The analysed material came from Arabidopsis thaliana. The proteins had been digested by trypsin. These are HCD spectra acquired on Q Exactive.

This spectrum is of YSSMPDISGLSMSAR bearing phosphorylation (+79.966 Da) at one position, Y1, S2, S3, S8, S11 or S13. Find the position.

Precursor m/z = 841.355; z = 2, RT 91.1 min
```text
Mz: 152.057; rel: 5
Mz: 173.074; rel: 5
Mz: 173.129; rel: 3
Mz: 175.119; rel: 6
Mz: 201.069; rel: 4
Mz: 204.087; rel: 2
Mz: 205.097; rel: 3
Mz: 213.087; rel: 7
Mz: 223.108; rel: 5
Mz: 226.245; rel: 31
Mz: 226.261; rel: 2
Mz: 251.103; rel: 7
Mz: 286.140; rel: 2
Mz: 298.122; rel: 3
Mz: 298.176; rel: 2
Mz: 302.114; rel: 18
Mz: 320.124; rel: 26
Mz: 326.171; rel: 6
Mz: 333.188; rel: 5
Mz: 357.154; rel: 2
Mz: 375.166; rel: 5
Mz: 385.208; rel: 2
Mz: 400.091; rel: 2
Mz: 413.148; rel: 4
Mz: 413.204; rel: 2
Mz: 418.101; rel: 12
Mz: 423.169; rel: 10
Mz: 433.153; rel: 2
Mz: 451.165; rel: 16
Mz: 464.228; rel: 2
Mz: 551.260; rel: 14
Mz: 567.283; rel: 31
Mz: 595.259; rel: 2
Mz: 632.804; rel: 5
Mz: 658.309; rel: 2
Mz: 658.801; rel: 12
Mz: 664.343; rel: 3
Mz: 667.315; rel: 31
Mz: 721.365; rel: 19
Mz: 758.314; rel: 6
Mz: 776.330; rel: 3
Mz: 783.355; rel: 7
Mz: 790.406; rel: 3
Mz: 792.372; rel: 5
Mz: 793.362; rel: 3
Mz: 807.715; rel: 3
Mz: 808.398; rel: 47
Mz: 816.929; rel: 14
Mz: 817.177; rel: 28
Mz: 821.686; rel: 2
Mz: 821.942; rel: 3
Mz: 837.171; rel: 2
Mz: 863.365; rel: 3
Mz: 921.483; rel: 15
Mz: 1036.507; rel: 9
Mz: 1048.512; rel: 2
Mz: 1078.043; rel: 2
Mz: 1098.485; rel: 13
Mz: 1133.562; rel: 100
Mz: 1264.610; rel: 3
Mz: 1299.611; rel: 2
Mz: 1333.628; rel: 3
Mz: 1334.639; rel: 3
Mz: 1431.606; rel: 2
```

Result: site S3, YSS[+79.9663]MPDISGLSMSAR. b2 at 251.103 and y13 at 1431.606 will fit S3 but will not fit S2. b2 at 251.103 and y13 at 1431.606: consistent with S3, not with Y1. The site that agrees with y11 2+ at 567.283, y8 at 808.398 and y11 at 1133.562 is S3 and not S8.

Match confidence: 99%
Assignments:
175.119,y1
213.087,internal PD
223.108,a2
251.103,b2
320.124,b3-H3PO4
326.171,internal PDI
333.188,y3
400.091,b3-H2O
413.204,internal PDIS
418.101,b3
451.165,b4-H3PO4
464.228,y4
551.260,y5
567.283,y11 2+
632.804,y12 2+
664.343,y6
667.315,y13-H3PO4 2+
721.365,y7
776.330,b7-H3PO4
808.398,y8
863.365,b8-H3PO4
921.483,y9
1036.507,y10
1133.562,y11
1264.610,y12
1333.628,y13-H3PO4
1334.639,y13-H3PO4 M+1
1431.606,y13